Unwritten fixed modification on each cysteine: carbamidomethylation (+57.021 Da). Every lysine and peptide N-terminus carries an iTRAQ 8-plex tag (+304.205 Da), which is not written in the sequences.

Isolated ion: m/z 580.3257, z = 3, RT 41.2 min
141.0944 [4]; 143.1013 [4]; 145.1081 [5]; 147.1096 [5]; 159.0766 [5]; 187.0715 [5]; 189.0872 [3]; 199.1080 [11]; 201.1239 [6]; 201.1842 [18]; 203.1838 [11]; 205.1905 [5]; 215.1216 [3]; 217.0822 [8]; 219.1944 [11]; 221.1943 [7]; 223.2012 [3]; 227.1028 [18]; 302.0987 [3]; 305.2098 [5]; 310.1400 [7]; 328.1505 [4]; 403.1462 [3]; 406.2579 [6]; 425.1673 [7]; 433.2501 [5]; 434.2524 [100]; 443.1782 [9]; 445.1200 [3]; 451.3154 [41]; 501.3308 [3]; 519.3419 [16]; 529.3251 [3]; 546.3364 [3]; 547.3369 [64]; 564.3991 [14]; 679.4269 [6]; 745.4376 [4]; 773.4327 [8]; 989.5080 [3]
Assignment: ELPETDADLK
Assignment confidence: 0.99
Other candidates: -
Modifications: only the fixed ones | Share of listed intensity explained: 78% | Cleavages seen: 8 of 9 | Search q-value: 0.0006 | Precursor neutral mass: 1737.955 Da | Stretches of unproven order: P3-E4
Fragment annotation: 159.0766 -> int. DA-28, 187.0715 -> int. DA, 189.0872 -> int. TD-28, 199.1080 -> int. PE-28, 217.0822 -> int. TD, 227.1028 -> int. PE, 302.0987 -> int. DAD, 305.2098 -> whole tag, 310.1400 -> int. PET-18, 328.1505 -> int. PET, 403.1462 -> int. TDAD, 406.2579 -> a1, 433.2501 -> y5^2, 434.2524 -> b1, 443.1782 -> int. PETD, 451.3154 -> y1, 519.3419 -> a2, 529.3251 -> b2-18, 547.3369 -> b2, 564.3991 -> y2, 679.4269 -> y3, 745.4376 -> a4, 773.4327 -> b4, 989.5080 -> b6

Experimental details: The sample under study is from Rattus rattus. The protein sample was treated with trypsin for digestion. How were the spectra acquired? On LTQ Orbitrap Velos, using HCD.